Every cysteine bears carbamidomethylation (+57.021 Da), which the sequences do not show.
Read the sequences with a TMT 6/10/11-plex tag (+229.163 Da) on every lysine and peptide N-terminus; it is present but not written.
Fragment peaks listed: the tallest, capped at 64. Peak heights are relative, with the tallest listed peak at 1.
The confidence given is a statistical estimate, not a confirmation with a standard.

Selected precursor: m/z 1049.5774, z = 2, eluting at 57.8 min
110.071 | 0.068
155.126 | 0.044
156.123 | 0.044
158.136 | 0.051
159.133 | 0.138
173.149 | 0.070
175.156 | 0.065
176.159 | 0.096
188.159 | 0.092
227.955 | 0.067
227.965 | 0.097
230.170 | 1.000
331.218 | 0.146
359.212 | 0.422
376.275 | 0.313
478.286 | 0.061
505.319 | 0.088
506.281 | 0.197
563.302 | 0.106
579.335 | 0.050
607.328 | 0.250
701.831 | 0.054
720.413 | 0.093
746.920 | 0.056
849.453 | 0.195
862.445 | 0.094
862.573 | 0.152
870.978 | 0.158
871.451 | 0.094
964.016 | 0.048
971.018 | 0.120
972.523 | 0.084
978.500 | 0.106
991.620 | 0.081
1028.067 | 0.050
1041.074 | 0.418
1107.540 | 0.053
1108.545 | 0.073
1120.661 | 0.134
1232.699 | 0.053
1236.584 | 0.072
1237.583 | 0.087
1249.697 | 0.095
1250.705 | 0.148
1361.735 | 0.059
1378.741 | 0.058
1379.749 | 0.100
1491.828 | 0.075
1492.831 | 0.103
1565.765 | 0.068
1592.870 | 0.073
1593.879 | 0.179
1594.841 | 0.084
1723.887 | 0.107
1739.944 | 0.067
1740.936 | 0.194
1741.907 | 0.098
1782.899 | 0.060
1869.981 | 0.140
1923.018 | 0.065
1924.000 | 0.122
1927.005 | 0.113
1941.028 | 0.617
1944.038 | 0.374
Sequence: EFTLEEEEKEK
Certainty: 0.99
Runners-up: none in contention
Mods: only the fixed ones
Error: -2.3 ppm
Intensity explained: 51%
Cleavages seen: 10 of 10
Precursor neutral mass: 2097.140 Da
Order not fixed by the main ion series: none
Fragment ions:
| m/z | ion |
|---|---|
| 230.170 | tag ion |
| 331.218 | a1 |
| 359.212 | b1 |
| 376.275 | y1 |
| 478.286 | a2 |
| 505.319 | y2 |
| 506.281 | b2 |
| 579.335 | a3 |
| 607.328 | b3 |
| 720.413 | b4 |
| 849.453 | b5 |
| 862.573 | y3 |
| 978.500 | b6 |
| 991.620 | y4 |
| 1041.074 | parent-17^2 |
| 1107.540 | b7 |
| 1108.545 | b7+i |
| 1120.661 | y5 |
| 1236.584 | b8 |
| 1237.583 | b8+i |
| 1249.697 | y6 |
| 1378.741 | y7 |
| 1491.828 | y8 |
| 1492.831 | y8+i |
| 1592.870 | y9 |
| 1739.944 | y10 |

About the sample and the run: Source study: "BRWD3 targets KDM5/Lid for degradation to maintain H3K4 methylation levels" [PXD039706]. organism=Drosophila melanogaster. Peptides were produced with trypsin as the protease. Fragmentation was carried out by HCD, with Orbitrap Fusion as the instrument.